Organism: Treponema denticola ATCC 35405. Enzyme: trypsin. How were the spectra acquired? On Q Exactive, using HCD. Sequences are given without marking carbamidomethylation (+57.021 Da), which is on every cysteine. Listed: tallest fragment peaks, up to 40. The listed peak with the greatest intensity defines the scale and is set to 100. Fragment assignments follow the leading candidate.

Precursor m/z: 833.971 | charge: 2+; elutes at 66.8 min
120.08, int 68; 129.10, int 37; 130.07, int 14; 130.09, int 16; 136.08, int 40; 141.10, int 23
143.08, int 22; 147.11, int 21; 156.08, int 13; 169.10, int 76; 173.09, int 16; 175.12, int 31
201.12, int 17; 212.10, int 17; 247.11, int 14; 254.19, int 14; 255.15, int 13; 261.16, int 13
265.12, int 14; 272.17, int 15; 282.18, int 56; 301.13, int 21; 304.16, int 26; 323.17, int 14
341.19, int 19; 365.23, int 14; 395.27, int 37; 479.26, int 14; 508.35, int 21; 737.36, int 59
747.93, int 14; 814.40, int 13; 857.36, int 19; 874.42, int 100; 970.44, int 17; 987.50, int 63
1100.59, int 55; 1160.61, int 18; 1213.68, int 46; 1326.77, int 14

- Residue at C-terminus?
  That is arginine (R).

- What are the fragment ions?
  {"175.12": "y1 +R", "272.17": "y2 +P", "737.36": "y7", "874.42": "y8 +H", "987.50": "y9 +I", "1100.59": "y10 +L", "1213.68": "y11 +L", "1326.77": "y12 +I", "747.93": "y14^2 +PA", "173.09": "b2 +TA", "341.19": "b4 +PA", "255.15": "y2-17", "323.17": "b4-18", "141.10": "internal AP-28", "169.10": "internal AP", "247.11": "internal YT-18", "265.12": "internal YT", "282.18": "internal PAI", "395.27": "internal PAIL", "508.35": "internal PAILL", "136.08": "imm Y"}

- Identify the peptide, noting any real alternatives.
  TAPAILLIHGYTGSPR - 0.99

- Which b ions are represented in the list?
  b2 and b4.

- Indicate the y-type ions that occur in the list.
  y1, y2, y7, y8, y9, y10, y11, y12 and y14.

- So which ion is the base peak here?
  The signal at m/z 874.42 corresponds to y8, namely the last 8 residues (HGYTGSPR), charge 1+.

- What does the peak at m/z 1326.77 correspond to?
  The annotation at m/z 1326.77 is y12, which stands for the last 12 residues (ILLIHGYTGSPR), charge 1+.